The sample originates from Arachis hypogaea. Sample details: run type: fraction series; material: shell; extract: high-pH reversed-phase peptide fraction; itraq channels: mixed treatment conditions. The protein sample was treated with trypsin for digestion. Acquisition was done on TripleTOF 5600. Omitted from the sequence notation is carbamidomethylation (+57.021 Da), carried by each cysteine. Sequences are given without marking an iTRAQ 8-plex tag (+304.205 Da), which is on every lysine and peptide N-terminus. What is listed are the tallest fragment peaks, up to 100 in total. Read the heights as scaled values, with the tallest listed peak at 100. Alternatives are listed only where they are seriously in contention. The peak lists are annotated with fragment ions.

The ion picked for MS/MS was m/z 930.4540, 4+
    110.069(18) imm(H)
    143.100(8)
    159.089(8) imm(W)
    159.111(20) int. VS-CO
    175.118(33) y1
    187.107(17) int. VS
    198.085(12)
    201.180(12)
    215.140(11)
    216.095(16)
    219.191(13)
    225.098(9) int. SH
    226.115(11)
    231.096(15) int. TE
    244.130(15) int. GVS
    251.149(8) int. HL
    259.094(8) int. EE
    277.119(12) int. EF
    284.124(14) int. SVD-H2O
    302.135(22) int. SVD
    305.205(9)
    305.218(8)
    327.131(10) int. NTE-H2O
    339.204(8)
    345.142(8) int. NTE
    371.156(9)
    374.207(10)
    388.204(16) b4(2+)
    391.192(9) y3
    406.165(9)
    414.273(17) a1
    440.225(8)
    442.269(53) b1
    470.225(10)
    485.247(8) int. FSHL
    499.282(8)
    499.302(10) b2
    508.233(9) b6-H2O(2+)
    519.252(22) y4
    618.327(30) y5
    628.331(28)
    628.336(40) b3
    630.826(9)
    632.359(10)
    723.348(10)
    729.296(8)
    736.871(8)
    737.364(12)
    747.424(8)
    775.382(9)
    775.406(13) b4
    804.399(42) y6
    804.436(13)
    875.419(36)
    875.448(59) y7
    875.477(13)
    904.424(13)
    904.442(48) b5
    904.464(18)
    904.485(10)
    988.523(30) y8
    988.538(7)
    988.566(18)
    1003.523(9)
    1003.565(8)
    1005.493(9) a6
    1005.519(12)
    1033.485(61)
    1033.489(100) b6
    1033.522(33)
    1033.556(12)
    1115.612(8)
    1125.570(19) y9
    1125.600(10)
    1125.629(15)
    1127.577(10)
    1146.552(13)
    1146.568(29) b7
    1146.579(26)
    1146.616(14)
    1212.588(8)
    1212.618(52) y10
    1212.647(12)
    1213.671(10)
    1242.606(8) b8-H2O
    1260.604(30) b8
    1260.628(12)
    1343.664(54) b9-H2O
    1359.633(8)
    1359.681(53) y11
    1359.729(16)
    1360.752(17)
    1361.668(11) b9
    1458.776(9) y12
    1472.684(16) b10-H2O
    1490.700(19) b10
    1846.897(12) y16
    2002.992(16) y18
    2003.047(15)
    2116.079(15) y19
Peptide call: HGEFEELNTEILGVSVDSVFSHLAWVQTDR, probability 99%
Monoisotopic mass: 3717.8582 Da
Mass error: -19.1 ppm
Share of listed intensity explained: 60%
Backbone bonds with an ion: 24 of 29
Order not shown by the fragments: G13-V14, S15-S18, T28-D29